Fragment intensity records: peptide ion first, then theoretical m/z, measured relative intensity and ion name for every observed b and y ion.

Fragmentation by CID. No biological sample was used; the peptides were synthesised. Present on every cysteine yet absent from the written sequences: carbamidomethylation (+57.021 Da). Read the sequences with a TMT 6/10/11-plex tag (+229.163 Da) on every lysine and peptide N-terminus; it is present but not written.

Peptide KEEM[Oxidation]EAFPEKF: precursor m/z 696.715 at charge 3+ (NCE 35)
749.440, 999 <y4>
670.352, 714 <b7^2>
596.818, 285 <b6^2>
967.545, 285 <y6>
423.260, 214 <b3^2>
523.344, 214 <y2>
561.299, 214 <b5^2>
896.508, 214 <y5>
375.223, 143 <y4^2>
751.358, 143 <y10^2>
652.387, 71 <y3>

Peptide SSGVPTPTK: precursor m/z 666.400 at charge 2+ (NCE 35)
657.377, 999 <b5>
477.323, 708 <y2>
772.477, 475 <y5>
376.276, 446 <y1>
560.324, 411 <b4>
574.376, 205 <y3>
461.256, 120 <b3>
956.525, 99 <b8>
855.477, 85 <b7>
758.425, 64 <b6>
928.567, 42 <y7>
1015.599, 35 <y8>
508.303, 28 <y8^2>
317.202, 21 <b1>
404.234, 21 <b2>
675.424, 21 <y4>
871.545, 21 <y6>
386.742, 7 <y5^2>
464.787, 7 <y7^2>

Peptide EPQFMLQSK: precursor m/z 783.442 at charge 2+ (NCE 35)
1207.671, 999 <y8>
359.213, 430 <b1>
704.450, 290 <y4>
835.491, 230 <y5>
591.366, 220 <y3>
982.559, 220 <y6>
463.308, 200 <y2>
604.339, 180 <y8^2>
862.433, 170 <b5>
1103.576, 130 <b7>
731.393, 120 <b4>
376.276, 110 <y1>
975.517, 110 <b6>
584.324, 80 <b3>
1190.608, 80 <b8>
1110.618, 30 <y7>
456.266, 20 <b2>
491.783, 20 <y6^2>

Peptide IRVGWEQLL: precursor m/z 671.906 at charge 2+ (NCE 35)
549.817, 999 <b7^2>
485.787, 410 <b6^2>
606.359, 410 <b8^2>
1098.626, 130 <b7>
970.567, 100 <b6>
1000.557, 50 <y8>
841.525, 40 <b5>
343.254, 30 <b1>
499.355, 30 <b2>
598.424, 30 <b3>
421.266, 20 <b5^2>
655.445, 20 <b4>
245.186, 10 <y2>
1211.710, 10 <b8>

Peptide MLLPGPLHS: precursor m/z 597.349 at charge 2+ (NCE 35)
544.828, 999 <b8^2>
951.590, 529 <b7>
587.379, 380 <b3>
607.320, 180 <y6>
741.453, 140 <b5>
474.295, 120 <b2>
243.109, 110 <y2>
453.246, 60 <y4>
510.267, 40 <y5>
361.211, 30 <b1>
720.404, 30 <y7>
838.506, 20 <b6>
684.432, 10 <b4>
833.488, 10 <y8>

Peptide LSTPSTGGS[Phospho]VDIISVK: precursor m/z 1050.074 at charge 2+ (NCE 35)
1002.640, 999 <y7>
788.544, 699 <y5>
376.276, 629 <y1>
562.376, 500 <y3>
531.334, 480 <b3>
1471.761, 330 <y12>
675.460, 320 <y4>
903.571, 320 <y6>
1568.813, 280 <y13>
816.466, 250 <b6>
873.488, 250 <b7>
1311.603, 220 <b11>
715.419, 210 <b5>
430.286, 200 <b2>
930.509, 160 <b8>
343.254, 140 <b1>
475.344, 140 <y2>
1537.771, 140 <b13>
1169.638, 120 <y8>
878.950, 100 <y15^2>
1283.681, 90 <y10>
784.910, 80 <y13^2>
1097.508, 70 <b9>
1424.687, 70 <b12>
628.387, 60 <b4>
736.384, 60 <y12^2>
835.434, 60 <y14^2>
1384.729, 60 <y11>
1723.872, 60 <b15>
1756.893, 60 <y15>
1196.576, 50 <b10>
1226.660, 50 <y9>
613.833, 40 <y9^2>
1669.861, 40 <y14>
642.344, 30 <y10^2>
692.868, 30 <y11^2>
1624.803, 30 <b14>
585.323, 20 <y8^2>

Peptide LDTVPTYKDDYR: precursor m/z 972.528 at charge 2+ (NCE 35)
1606.873, 999 <b10>
1286.658, 689 <y8>
338.182, 500 <y2>
458.281, 350 <b2>
743.891, 350 <y10^2>
1486.774, 350 <y10>
1491.846, 320 <b9>
559.329, 270 <b3>
658.397, 270 <b4>
453.209, 130 <y3>
803.940, 120 <b10^2>
1601.801, 120 <y11>
643.833, 60 <y8^2>
925.494, 60 <y5>
1385.726, 60 <y9>
343.254, 50 <b1>
885.472, 50 <b11^2>
1769.936, 50 <b11>
746.427, 30 <b9^2>
856.498, 30 <b6>
1088.557, 30 <y6>
1376.819, 30 <b8>
568.236, 20 <y4>
693.367, 20 <y9^2>
688.913, 10 <b8^2>
801.404, 10 <y11^2>
1189.605, 10 <y7>